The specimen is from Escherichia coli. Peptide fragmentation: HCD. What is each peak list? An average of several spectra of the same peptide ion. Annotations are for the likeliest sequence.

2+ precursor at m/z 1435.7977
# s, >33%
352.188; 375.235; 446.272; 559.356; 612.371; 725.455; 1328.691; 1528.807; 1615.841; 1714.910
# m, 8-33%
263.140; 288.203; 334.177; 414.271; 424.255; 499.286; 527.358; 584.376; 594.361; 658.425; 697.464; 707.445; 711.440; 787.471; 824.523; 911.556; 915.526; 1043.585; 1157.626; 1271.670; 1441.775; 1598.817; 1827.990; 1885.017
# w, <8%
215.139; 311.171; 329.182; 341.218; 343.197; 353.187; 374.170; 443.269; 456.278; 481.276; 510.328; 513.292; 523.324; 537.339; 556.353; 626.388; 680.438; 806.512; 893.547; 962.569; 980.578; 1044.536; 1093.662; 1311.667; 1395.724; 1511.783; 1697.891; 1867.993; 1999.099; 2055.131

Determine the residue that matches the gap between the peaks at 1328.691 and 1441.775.
Gap of 113.084 observed, consistent with residue mass 113.084 for leucine or isoleucine (L/I).

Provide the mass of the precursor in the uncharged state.
A neutral mass of 2869.581 Da follows from (m/z − 1.00728) × 2.

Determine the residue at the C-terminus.
R, that is, arginine.

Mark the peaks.
288.203 [y(2)], 375.235 [y(3)], 446.272 [y(4)], 559.356 [y(5)], 658.425 [y(6)], 787.471 [y(7)], 915.526 [y(8)], 1157.626 [y(10)], 1271.670 [y(11)], 1328.691 [y(12)], 1441.775 [y(13)], 1528.807 [y(14)], 1615.841 [y(15)], 1714.910 [y(16)], 1885.017 [y(18)], 2055.131 [y(20)], 1311.667 [y(12)-NH3], 1511.783 [y(14)-NH3], 1598.817 [y(15)-NH3], 1697.891 [y(16)-NH3], 1867.993 [y(18)-NH3], 215.139 [internal IT], 329.182 [internal TGLG], 341.218 [internal GLGI]

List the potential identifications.
M[+15.9949]KRAVITGLGIVSSIGNNQQEVLASLR (prob. 98%)